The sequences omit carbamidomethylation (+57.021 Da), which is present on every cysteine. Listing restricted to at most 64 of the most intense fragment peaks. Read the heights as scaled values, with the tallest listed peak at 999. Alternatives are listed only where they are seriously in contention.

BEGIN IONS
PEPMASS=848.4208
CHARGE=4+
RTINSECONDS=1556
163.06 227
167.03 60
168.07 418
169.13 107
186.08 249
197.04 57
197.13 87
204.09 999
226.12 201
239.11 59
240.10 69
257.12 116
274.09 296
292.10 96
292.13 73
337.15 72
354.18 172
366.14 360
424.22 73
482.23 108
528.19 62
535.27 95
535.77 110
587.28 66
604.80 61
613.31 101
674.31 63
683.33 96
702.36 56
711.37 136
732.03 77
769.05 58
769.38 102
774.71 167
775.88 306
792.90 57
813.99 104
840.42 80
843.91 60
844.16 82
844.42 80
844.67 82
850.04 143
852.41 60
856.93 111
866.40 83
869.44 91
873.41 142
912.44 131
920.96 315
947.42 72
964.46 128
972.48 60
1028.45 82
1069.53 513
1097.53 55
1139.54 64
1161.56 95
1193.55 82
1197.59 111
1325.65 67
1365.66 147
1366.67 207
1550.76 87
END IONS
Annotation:
int. PV-CO	169.13
int. PV	197.13
int. QP	226.12
b(2)-H2O	239.11
b(2)-NH3	240.10
b(2)	257.12
int. YQ	292.13
int. QQP	354.18
y(4)	424.22
b(4)	482.23
y(10)^2	535.27
y(10)^2 iso1	535.77
y(5)	587.28
b(11)-NH3^2	604.80
b(11)^2	613.31
y(6)	674.31
b(13)-H2O^2	702.36
b(13)^2	711.37
b(19)^3	732.03
b(20)^3	774.71
y(14)^2	775.88
b(14)^2	792.90
precursor-H2O^4	843.91
precursor-NH3^4	844.16
b(7)-NH3	852.41
b(15)^2	856.93
b(7)	869.44
y(8)	873.41
b(16)-NH3^2	912.44
b(16)^2	920.96
y(9)	972.48
y(10)	1069.53
b(19)^2	1097.53
b(20)^2	1161.56
y(11)	1197.59
y(12)	1325.65
y(14)	1550.76
Match: QQQPHHIPTSAPVYQQPQQQPVAQSYGGYK
Estimated confidence: 98%
Calculated mass: 3389.6541 Da
Backbone bonds with an ion: 16 of 29
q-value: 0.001
Observed mass: 3389.654 Da

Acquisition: Peptides were generated by digestion with trypsin. The experiment used HCD for fragmentation.